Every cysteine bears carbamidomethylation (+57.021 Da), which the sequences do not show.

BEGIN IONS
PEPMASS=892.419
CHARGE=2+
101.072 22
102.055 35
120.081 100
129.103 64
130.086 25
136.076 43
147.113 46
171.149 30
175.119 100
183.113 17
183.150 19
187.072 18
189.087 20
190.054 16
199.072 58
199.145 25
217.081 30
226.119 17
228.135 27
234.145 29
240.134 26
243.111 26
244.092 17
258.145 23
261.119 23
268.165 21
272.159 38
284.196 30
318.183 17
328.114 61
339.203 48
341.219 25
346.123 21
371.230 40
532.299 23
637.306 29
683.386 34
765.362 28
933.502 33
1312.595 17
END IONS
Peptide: DTEAGETFSSVQANLSK (90%)
PTMs: none | Molecular formula: C74H118N20O31 | Calculated monoisotopic mass: 1782.8272 Da | Intensity explained: 43% | Bond coverage: 6 of 16 | From protein: Replication factor C subunit 1 (RFC1, P35251) | Protein positions: 244-260 | Precursor neutral mass: 1782.823 Da | Order taken from the database: D1-T2, A4-F8, S9-Q12, A13-L15
What each peak is:
- F immonium, 120.081
- y1-H2O, 129.103
- b3-H2O, 328.114
- b2-H2O, 199.072
- y1, 147.113
- E immonium, 102.055
- y9, 933.502
- b2, 217.081
- y2, 234.145
- y1-NH3, 130.086
- y5, 532.299
- Q immonium, 101.072
- b3, 346.123
- a2, 189.087

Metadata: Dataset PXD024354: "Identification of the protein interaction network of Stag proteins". This sample is of Homo sapiens origin. The study maps chromatin-bound STAG1 (SA1) interaction partners in HCT116 cells with and without acute auxin-induced RAD21 (cohesin) degradation. SA1 immunoprecipitations from untreated, auxin-treated, control siRNA and SA1 siRNA cells, plus IgG mock pulldowns, were compared by label-free quantification in three biological replicates. Sample conditions: strain: HCT116 RAD21-mAID-mClover OsTIR1; material: chromatin-bound protein immunoprecipitate. The digest was prepared with trypsin. For these measurements the instrument was Q Exactive. Fragment m/z values are singly charged equivalents where a charge could be assigned, and as recorded otherwise.